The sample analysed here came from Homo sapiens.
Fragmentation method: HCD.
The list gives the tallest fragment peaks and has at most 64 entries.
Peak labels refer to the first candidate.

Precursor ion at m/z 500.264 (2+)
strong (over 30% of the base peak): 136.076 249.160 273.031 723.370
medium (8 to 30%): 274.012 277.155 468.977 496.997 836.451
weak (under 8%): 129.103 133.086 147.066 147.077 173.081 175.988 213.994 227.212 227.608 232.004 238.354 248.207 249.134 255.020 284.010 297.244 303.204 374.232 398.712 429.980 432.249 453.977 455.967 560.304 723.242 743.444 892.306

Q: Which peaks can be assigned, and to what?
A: 129.103 -> y1-H2O; 136.076 -> Y immonium; 249.160 -> a2; 277.155 -> b2; 303.204 -> y3; 432.249 -> y4; 560.304 -> y5; 723.370 -> y6; 836.451 -> y7

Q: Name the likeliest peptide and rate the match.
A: YIYQEGVK
Reliability: secure, 99%

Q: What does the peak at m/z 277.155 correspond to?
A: m/z 277.155 is b2: the first 2 residues (YI), charge 1+.

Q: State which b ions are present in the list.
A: b2.

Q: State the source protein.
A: Trifunctional enzyme subunit alpha, mitochondrial (HADHA, P40939), residues 637 to 644.

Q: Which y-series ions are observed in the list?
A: y3, y4, y5, y6 and y7.